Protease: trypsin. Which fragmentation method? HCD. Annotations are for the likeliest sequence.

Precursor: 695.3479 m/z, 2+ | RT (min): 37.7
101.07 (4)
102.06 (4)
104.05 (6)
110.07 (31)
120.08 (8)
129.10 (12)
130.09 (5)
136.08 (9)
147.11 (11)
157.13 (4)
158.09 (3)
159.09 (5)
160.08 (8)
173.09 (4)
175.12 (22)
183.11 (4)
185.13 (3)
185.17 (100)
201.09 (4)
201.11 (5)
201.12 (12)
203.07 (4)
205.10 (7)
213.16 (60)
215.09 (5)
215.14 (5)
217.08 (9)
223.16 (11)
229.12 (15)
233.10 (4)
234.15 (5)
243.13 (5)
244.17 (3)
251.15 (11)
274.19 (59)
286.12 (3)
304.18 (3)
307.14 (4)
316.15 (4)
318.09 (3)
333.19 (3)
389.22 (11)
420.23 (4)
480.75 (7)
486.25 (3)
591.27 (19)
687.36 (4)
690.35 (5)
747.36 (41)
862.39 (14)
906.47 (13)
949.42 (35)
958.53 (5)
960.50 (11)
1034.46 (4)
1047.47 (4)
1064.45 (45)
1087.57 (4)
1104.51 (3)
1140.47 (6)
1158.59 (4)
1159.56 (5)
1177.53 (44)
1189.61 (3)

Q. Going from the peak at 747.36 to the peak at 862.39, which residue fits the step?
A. A residue mass of 115.03, that of aspartate (D), matches the observed gap of 115.03.

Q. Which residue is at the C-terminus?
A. Arginine, R.

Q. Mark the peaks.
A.
y1 175.12
y2 274.19
y3 389.22
y5 591.27
y6 690.35
y7 747.36
y8 862.39
y9 949.42
y10 1064.45
y11 1177.53
b2 213.16
y1-NH3 158.09
a2 185.17
internal ID-CO 201.12
internal DS 203.07
internal ID 229.12
internal IDS 316.15
internal DSD 318.09

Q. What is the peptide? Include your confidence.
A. {"LVIDSDGVSDDVR": "99%"}

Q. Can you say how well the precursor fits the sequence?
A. With a calculated m/z of 695.3464, the error comes to +2.1 ppm.